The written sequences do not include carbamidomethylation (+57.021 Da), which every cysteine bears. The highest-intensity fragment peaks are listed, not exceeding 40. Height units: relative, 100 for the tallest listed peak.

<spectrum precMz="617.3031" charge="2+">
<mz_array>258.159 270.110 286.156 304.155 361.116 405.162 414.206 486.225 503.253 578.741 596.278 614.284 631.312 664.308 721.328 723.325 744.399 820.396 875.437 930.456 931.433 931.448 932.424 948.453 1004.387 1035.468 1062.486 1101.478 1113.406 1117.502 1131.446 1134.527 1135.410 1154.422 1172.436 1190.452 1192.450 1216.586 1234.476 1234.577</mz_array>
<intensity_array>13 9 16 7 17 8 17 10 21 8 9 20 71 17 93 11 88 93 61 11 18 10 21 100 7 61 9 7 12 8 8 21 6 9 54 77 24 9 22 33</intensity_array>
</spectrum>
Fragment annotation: y5 at 664.308 | y6 +G at 721.328 | y7 +V at 820.396 | y8 +Q at 948.453 | y9 +W at 1134.527 | b2 +VW at 286.156 | b3 +Q at 414.206 | y8-18 at 930.456 | y8-17 at 931.433 | y9-17 at 1117.502 | a2 at 258.159
Candidate: VWQVGCQTQK
Probability: 99%
Molecular formula: C53H84N16O16S
Calculated monoisotopic mass: 1232.5972 Da
Explained intensity: 37%
Cleavages seen: 5 of 9
Precursor neutral mass: 1232.592 Da

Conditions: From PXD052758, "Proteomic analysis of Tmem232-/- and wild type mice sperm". Sample organism: Mus musculus. Conditions of this sample: material: sperm from caudal epididymis; time: 8 weeks old; multiplexed genotypes: Tmem232 knockout and wild type. Digested with trypsin. Mass spectrometer: timsTOF Pro. Multiply charged fragments may be listed at their singly charged m/z, since the data were charge-deconvoluted.